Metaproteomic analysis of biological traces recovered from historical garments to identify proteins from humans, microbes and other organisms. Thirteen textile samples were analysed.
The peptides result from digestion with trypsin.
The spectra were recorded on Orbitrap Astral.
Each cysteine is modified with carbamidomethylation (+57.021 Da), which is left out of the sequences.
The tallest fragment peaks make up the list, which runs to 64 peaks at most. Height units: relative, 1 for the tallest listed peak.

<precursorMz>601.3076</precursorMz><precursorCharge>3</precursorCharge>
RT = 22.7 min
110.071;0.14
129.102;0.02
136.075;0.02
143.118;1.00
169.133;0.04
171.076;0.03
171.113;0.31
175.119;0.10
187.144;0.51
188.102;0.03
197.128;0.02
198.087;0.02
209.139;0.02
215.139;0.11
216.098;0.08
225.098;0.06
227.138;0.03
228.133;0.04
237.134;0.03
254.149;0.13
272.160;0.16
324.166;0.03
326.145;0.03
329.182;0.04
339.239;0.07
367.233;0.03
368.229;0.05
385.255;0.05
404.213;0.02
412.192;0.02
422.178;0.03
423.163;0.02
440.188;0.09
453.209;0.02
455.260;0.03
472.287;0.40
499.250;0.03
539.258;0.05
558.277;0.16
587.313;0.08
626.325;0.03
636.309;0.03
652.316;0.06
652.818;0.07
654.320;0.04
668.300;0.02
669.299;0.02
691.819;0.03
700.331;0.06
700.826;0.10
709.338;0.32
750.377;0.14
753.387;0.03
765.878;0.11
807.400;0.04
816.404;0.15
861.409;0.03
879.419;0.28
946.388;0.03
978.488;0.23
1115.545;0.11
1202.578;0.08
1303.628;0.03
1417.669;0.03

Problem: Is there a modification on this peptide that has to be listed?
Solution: Modifications to report: none.

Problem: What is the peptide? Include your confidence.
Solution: GITINTSHVEYDSPIR (prob. 0.99)

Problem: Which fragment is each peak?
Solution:
110.071  imm. H
136.075  imm. Y
143.118  a2
171.113  b2
175.119  y1
187.144  internal IT-28
188.102  internal NT-28
197.128  internal IT-18
198.087  internal NT-18
209.139  internal HV-28
215.139  internal IT
216.098  internal NT
225.098  internal SH
228.133  y4-17^2
237.134  internal HV
254.149  b3-18
272.160  b3
324.166  internal SHV
326.145  internal TSH
329.182  internal TIN
367.233  b4-18
368.229  y3-17
385.255  y3
440.188  internal NTSH
453.209  internal SHVE
455.260  y4-17
472.287  y4
558.277  y9^2
587.313  y5
652.316  y11^2
652.818  y11^2 isotope
700.331  b13-18^2
700.826  b13-17^2
709.338  b13^2
750.377  y6
765.878  y13^2
807.400  b8-17
816.404  y14^2
861.409  y7-18
879.419  y7
978.488  y8
1115.545  y9
1202.578  y10
1303.628  y11
1417.669  b13

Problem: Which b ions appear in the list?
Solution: b2, b3 and b13.

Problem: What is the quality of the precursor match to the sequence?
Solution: Theoretical m/z = 601.3075, thus error = +0.2 ppm.

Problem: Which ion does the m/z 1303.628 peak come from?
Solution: The ion at m/z 1303.628 is y11, corresponding to the last 11 residues (TSHVEYDSPIR), charge 1+.

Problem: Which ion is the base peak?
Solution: At m/z 143.118: a2, corresponding to the first 2 residues (GI), charge 1+, minus CO.